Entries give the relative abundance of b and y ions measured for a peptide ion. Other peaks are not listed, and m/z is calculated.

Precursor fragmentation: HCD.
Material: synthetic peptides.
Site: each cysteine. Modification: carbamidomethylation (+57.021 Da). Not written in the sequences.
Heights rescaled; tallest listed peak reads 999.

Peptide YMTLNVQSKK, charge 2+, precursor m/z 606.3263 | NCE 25
147.113:89 (y1)
275.208:36 (y2)
295.111:415 (b2)
352.208:3 (y6^2)
362.240:104 (y3)
396.159:203 (b3)
408.751:17 (y7^2)
459.274:537 (y8^2)
490.298:88 (y4)
509.243:20 (b4)
524.795:321 (y9^2)
533.273:3 (b9^2)
589.367:110 (y5)
623.286:23 (b5)
703.410:302 (y6)
722.354:39 (b6)
816.494:249 (y7)
850.413:16 (b7)
917.541:999 (y8)
937.445:10 (b8)
1048.582:76 (y9)
1065.540:25 (b9)

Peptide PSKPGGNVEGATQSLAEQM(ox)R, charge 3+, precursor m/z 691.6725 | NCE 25
175.119:103 (y1)
185.092:156 (b2)
313.187:402 (b3)
322.154:68 (y2)
325.650:99 (y5^2)
382.192:106 (y6^2)
410.240:58 (b4)
433.722:91 (b9^2)
450.213:122 (y3)
489.737:115 (y8^2)
497.751:114 (b11^2)
540.261:168 (y9^2)
548.275:177 (b12^2)
579.255:444 (y4)
612.304:282 (b13^2)
638.326:101 (b7)
650.293:999 (y5)
655.820:277 (b14^2)
712.362:224 (b15^2)
737.394:108 (b8)
763.377:462 (y6)
850.409:675 (y7)
880.915:168 (y17^2)
978.467:246 (y8)
988.479:100 (y19^2)
994.495:285 (b11)
1079.515:134 (y9)
1207.574:94 (y11)

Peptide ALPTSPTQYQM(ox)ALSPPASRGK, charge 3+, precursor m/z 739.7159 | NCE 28
147.113:46 (y1)
185.128:251 (b2)
204.134:73 (y2)
308.182:26 (y6^2)
356.709:643 (y7^2)
360.235:27 (y3)
400.225:229 (y8^2)
447.267:28 (y4)
456.767:27 (y9^2)
470.261:32 (b5)
492.285:36 (y10^2)
565.803:36 (y11^2)
615.357:193 (y6)
629.832:40 (y12^2)
711.364:88 (y13^2)
712.410:999 (y7)
799.442:574 (y8)
874.443:879 (y16^2)
912.526:153 (y9)
917.959:581 (y17^2)
959.483:40 (b9)
968.483:272 (y18^2)
983.563:84 (y10)
1017.010:943 (y19^2)
1130.599:40 (y11)
1234.577:53 (b11)

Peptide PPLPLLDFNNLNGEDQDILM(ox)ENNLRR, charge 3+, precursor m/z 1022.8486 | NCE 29
175.119:254 (y1)
195.113:184 (b2)
308.197:999 (b3)
336.699:144 (y5^2)
401.220:106 (y6^2)
587.822:486 (y9^2)
631.418:160 (b6)
709.364:660 (y11^2)
746.445:232 (b7)
859.910:126 (y14^2)
916.931:107 (y15^2)
973.473:168 (y16^2)
1087.516:133 (y18^2)
1161.051:371 (y19^2)
1218.564:334 (y20^2)
1380.174:799 (y23^2)
1436.717:185 (y24^2)

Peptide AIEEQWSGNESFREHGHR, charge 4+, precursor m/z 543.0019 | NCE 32
175.119:130 (y1)
185.128:242 (b2)
314.171:36 (b3)
369.199:47 (y3)
396.205:21 (y6^2)
443.214:46 (b4)
469.739:39 (y7^2)
471.552:96 (y12^3)
506.258:50 (y4)
513.255:167 (y8^2)
533.578:20 (y13^3)
571.272:93 (b5)
576.265:19 (y14^3)
577.776:107 (y9^2)
634.798:124 (y10^2)
635.301:118 (y5)
663.308:566 (y11^2)
706.824:999 (y12^2)
799.864:538 (y13^2)
863.893:107 (y14^2)

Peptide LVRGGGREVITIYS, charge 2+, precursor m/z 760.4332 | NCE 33
213.160:186 (b2)
269.113:579 (y2)
348.717:189 (b7^2)
369.261:280 (b3)
413.238:237 (b8^2)
462.772:121 (b9^2)
519.314:224 (b10^2)
569.838:430 (b11^2)
626.380:567 (b12^2)
654.357:257 (y12^2)
707.912:999 (b13^2)
1151.605:366 (y11)

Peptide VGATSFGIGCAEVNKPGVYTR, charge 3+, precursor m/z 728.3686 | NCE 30
157.097:363 (b2)
175.119:132 (y1)
228.134:227 (b3)
276.167:34 (y2)
329.182:101 (b4)
416.214:48 (b5)
439.230:115 (y3)
517.293:61 (y9^2)
595.320:36 (y5)
692.373:999 (y6)
697.348:149 (y12^2)
725.859:764 (y13^2)
782.401:208 (y14^2)
810.912:902 (y15^2)
820.468:122 (y7)
884.446:669 (y16^2)
927.962:486 (y17^2)
934.510:305 (y8)
978.486:336 (y18^2)
1014.004:73 (y19^2)
1033.579:136 (y9)
1042.515:224 (y20^2)
1162.621:88 (y10)
1233.659:94 (y11)
1450.711:100 (y13)

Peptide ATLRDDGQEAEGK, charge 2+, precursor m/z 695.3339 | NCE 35
147.113:458 (y1)
204.134:999 (y2)
333.177:289 (y3)
404.214:358 (y4)
493.731:183 (b9^2)
672.331:284 (b6)
718.337:240 (y7)
857.411:317 (b8)
986.454:393 (b9)
1057.491:380 (b10)
1243.555:226 (b12)

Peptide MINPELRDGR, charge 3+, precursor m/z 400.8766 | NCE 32
175.119:133 (y1)
232.140:735 (y2)
245.132:100 (b2)
252.138:11 (y4^2)
308.680:350 (y5^2)
347.167:91 (y3)
359.175:16 (b3)
373.201:37 (y6^2)
421.728:665 (y7^2)
478.749:999 (y8^2)
485.245:9 (b8^2)
503.268:7 (y4)
535.291:442 (y9^2)
616.353:27 (y5)
745.395:6 (y6)
842.448:32 (y7)